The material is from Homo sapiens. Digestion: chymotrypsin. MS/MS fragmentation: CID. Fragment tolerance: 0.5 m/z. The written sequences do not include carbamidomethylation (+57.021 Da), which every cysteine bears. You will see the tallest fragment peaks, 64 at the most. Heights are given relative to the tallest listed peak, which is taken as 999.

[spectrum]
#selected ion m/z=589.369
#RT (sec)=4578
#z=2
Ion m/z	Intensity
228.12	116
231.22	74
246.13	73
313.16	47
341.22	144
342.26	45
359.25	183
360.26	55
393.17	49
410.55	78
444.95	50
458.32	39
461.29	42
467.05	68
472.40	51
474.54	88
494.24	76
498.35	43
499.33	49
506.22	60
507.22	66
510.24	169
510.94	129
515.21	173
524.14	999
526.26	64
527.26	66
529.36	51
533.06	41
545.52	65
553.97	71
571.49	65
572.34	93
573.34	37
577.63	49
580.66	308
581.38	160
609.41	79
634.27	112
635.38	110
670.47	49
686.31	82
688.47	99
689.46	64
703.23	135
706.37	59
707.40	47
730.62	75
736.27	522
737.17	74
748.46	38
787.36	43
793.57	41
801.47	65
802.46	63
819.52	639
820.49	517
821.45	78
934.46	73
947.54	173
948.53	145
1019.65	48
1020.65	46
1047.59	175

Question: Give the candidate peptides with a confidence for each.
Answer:
1. SASLPIHIKVL	0.99

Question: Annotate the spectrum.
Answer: y2+ +VL = 231.22, y4+ +IK = 472.40, y5+ +H = 609.41, y7+ +PI = 819.52, y9+ +SL = 1019.65, y9++ = 510.24, b3+ +SAS = 246.13, b7+ = 706.37, b9+ +IK = 947.54, b9++ = 474.54, b10++ +V = 524.14, b3-H2O+ = 228.12, b7-H2O+ = 688.47, b8-H2O+ = 801.47, b4-H2O+ or y3-H2O+ = 341.22, y3+ or b4+ = 359.25, precursor-H2O++ = 580.66

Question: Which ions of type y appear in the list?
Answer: y2, y4, y5, y7 and y9.

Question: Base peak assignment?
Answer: mz=524.14; ion=b10++; description=the first 10 residues (SASLPIHIKV), charge 2+

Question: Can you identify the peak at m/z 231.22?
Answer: The ion y2+ accounts for m/z 231.22: the last 2 residues (VL), charge 1+.

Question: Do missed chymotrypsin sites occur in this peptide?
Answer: Zero missed sites.